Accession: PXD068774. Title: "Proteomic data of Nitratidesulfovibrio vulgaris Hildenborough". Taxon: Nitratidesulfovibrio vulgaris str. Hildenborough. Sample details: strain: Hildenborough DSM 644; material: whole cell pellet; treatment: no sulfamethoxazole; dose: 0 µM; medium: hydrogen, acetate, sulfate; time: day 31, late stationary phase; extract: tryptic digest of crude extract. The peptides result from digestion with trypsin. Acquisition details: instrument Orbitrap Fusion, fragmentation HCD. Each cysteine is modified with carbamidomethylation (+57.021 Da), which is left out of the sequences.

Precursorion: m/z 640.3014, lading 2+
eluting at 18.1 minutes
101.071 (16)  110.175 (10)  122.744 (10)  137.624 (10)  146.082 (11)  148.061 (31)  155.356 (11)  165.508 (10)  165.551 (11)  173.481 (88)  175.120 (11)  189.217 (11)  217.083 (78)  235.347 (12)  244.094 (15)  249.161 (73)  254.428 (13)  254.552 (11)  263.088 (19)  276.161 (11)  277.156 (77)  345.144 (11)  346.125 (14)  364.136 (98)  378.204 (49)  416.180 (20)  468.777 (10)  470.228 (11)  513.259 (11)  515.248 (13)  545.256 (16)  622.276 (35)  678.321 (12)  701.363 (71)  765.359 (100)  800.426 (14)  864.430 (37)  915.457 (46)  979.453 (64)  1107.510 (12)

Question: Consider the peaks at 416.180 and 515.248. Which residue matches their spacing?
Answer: gap=99.068; residue=valine (V); residue mass=99.068

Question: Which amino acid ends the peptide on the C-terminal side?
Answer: Residue: arginine (R).

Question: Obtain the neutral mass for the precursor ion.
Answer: 1278.588 Da. Working: subtract the proton mass 1.00728 from the m/z, then multiply by 2.

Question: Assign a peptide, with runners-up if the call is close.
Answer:
#1 ATQDVSNEM(+15.99)IR, confident

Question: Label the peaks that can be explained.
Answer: y6 (765.359) | y6-64 (701.363) | y8 (979.453) | y8-64 (915.457) | y7 (864.430) | b4 (416.180) | Q immonium (101.071) | y9-18^2+ (545.256) | y7-64 (800.426) | b5 (515.248) | y9 (1107.510) | y5 (678.321) | y1 (175.120) | TQD internal (345.144)

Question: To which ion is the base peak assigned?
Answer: The ion at m/z 765.359 is y6, corresponding to the last 6 residues (SNEMIR), charge 1+.

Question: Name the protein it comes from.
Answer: DNA-directed RNA polymerase subunit beta' (rpoC, Q727C6), residues 683 to 693.

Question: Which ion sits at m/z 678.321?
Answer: m/z 678.321 is due to y5, that is, the last 5 residues (NEMIR), charge 1+.

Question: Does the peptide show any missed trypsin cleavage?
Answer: No.